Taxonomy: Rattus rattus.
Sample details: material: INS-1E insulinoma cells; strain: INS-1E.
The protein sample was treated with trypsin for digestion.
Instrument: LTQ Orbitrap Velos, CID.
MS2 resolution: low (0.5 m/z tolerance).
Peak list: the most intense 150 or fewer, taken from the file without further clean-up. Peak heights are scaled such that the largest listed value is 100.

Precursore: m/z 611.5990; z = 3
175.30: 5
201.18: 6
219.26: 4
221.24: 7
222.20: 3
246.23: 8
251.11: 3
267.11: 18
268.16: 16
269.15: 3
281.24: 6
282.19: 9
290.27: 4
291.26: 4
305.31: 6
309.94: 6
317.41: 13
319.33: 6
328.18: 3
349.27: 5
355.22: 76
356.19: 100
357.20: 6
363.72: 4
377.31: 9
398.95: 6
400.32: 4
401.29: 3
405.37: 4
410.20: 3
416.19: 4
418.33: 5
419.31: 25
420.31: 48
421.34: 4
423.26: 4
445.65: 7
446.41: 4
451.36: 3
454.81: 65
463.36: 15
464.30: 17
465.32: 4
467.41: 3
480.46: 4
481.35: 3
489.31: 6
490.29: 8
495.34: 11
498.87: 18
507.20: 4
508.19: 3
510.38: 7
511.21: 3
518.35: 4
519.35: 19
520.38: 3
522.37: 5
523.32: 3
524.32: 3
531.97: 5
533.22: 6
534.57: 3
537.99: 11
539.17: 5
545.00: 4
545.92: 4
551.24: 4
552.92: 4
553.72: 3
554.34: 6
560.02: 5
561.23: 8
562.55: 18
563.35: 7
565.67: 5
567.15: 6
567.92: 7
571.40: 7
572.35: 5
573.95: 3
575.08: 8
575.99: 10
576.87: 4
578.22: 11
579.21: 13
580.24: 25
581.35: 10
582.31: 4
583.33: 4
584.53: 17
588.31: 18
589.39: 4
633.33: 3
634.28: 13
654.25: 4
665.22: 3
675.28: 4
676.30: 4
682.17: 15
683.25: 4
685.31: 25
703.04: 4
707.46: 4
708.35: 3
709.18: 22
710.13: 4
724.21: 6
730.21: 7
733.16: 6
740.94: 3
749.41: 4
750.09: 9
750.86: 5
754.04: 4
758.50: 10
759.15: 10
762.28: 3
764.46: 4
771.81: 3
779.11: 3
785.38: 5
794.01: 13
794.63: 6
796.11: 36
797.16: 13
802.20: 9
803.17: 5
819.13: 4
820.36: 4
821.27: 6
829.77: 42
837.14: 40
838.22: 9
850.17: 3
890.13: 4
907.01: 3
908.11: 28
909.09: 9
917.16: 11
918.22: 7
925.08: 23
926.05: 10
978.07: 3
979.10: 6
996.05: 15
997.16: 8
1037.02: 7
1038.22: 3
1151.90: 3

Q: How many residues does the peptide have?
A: It contains 12 residues.

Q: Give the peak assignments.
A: 246.23 y2 | 464.30 y4 | 682.17 y5 | 796.11 y6 | 925.08 y7 | 463.36 y7++ | 498.87 y8++ | 562.55 y9++ | 420.31 b1 | 580.24 b2 | 709.18 b3 | 355.22 b3++ | 837.14 b4 | 519.35 b6++ | 575.99 b7++ | 685.31 b8++ | 758.50 b9++ | 794.01 b10++ | 829.77 b11++ | 454.81 b5++ or y7-NH3++ | 421.34 b1 iso1 | 465.32 y4 iso1 | 581.35 b2 iso1 | 683.25 y5 iso1 | 710.13 b3 iso1 | 797.16 y6 iso1 | 838.22 b4 iso1 | 926.05 y7 iso1

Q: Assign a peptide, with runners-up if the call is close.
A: [iTRAQ8plex]-DC[Carbamidomethyl]EQAENW[Dioxidation]M[Oxidation]AAR
Confidence in the match: 90%
Other candidates: none

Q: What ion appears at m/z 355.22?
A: The m/z 355.22 peak is b3++, meaning the first 3 residues (DCE), charge 2+.